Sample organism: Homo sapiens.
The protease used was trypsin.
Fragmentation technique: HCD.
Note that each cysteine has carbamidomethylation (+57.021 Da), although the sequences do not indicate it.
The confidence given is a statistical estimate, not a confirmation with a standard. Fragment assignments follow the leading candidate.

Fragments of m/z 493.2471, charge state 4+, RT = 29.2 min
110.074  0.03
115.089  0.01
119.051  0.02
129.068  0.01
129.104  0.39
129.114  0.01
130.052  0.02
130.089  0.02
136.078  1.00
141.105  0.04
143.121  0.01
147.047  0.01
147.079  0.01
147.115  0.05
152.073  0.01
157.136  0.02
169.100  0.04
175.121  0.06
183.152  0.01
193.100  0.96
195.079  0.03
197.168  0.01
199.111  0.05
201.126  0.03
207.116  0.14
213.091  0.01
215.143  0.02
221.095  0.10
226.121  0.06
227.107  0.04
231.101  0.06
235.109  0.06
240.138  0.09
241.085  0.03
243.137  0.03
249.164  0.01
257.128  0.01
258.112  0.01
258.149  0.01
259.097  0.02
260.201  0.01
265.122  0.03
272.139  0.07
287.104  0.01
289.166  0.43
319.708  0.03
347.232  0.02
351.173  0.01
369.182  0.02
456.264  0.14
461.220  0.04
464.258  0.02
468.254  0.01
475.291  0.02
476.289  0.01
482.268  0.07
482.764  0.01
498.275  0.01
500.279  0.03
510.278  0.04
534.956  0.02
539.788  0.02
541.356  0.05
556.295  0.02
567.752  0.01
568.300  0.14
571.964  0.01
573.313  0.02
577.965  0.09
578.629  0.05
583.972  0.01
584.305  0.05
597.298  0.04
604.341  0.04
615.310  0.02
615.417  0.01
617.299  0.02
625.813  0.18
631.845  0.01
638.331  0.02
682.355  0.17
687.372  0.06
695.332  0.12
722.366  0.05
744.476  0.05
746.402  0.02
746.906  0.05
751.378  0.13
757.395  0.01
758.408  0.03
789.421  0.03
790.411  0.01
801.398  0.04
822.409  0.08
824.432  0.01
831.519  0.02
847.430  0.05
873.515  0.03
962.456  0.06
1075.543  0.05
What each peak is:
* 175.121 = y1
* 289.166 = y2
* 461.220 = y4
* 695.332 = y6
* 482.764 = y8++
* 539.788 = y9++
* 568.300 = y10++
* 625.813 = y11++
* 682.355 = y12++
* 746.402 = y13++
* 583.972 = y15+++
* 221.095 = b2
* 638.331 = b11++
* 272.139 = y2-NH3
* 617.299 = y11-NH3++
* 193.100 = a2
* 231.101 = internal-EE-CO
* 240.138 = internal-EK-H2O
* 241.085 = internal-EE-H2O
* 258.149 = internal-EK
* 259.097 = internal-EE
* 287.104 = internal-N(+0.98)GN
* 500.279 = internal-EEKL
* 110.074 = imm(H)
* 129.114 = imm(R)
* 136.078 = imm(Y)
Top hit: GYEEKLN(+0.98)GNLRPHGDNR, probability 99%
PTMs: deamidation on N7 | Monoisotopic mass: 1968.9402 Da | Precursor error: +9.7 ppm | Intensity explained: 56% | Source protein: Transcriptional repressor p66-beta (GATAD2B, Q8WXI9) | Position in protein: 74-90 | Order taken from the database: G1-Y2, L10-R11, P12-H13, G14-D15